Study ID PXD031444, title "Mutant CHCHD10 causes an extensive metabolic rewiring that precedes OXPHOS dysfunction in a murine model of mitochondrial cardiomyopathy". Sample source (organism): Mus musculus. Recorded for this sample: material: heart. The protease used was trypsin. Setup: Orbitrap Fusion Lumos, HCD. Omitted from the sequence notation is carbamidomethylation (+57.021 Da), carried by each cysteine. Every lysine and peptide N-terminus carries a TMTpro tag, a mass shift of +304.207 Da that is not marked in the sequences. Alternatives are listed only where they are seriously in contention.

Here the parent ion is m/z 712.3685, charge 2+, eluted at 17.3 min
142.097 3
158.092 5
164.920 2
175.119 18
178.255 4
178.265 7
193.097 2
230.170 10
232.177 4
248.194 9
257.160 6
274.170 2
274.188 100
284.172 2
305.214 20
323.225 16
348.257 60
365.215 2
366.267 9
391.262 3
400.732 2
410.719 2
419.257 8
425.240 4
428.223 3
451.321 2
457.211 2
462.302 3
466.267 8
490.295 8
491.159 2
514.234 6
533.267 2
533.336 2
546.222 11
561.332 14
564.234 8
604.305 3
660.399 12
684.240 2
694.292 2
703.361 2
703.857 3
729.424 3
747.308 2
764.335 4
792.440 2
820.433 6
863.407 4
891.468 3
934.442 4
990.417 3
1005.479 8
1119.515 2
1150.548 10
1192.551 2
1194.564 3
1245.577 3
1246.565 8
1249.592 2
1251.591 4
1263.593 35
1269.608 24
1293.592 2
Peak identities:
158.092 y1-NH3
175.119 y1
257.160 y2-NH3
274.188 y2
305.214 tag ion
391.262 a1
419.257 b1
462.302 a2
490.295 b2
533.267 y5
533.336 a3
561.332 b3
604.305 y6
660.399 b4
703.361 prec-H2O^2
703.857 prec-NH3^2
747.308 y7-NH3
764.335 y7
792.440 a5
820.433 b5
863.407 y8
891.468 b6
934.442 y9
1005.479 y10
1150.548 b9
First choice: NAAVCAGSDVR (high)
Chemical formula: C51[13C]7H99N17[15N]2O20S | Precursor error: +1.0 ppm | Bond coverage: 8 of 10 | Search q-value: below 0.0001 | Taxon: Mus musculus | Stretches of unproven order: G7-D9